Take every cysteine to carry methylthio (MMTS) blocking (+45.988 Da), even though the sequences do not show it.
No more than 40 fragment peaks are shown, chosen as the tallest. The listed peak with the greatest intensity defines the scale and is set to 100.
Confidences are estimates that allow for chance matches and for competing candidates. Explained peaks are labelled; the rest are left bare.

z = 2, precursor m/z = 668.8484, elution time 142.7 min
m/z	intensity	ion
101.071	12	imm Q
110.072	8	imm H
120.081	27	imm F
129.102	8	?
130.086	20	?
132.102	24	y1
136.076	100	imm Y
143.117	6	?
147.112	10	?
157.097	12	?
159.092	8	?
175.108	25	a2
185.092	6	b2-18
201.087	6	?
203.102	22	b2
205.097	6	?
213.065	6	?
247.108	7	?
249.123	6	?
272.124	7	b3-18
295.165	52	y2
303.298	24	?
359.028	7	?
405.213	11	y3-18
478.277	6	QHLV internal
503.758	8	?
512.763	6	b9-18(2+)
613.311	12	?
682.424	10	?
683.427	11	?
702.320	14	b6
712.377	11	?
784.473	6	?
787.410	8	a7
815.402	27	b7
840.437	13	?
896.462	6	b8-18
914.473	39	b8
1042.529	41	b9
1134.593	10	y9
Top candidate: TTSFQHLVQYL
Confidence in the match: 99%
PTMs: none | Elemental formula: C62H93N15O18 | Calculated mass: 1335.6823 Da | Precursor mass error: -0.0 ppm | Cleavages seen: 6 of 10 | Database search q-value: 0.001 | From protein: Unconventional myosin-XVIIIa (Myo18a, Q9JMH9) | Residues: 505-515 | Stretches of unproven order: S3-H6

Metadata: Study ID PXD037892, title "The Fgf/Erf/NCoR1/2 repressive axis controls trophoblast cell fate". Organism: Mus musculus. The sample: strain: TSGFP trophoblast stem cell line; material: trophoblast stem cells; genotype: Tbl1x-3xFlag overexpression; treatment: PD0325901; dose: 3 µM; extract: anti-FLAG co-immunoprecipitation of nuclear extract, on-bead digest; method: Q Exactive HF. Digestion was done with trypsin. Fragmentation technique: HCD.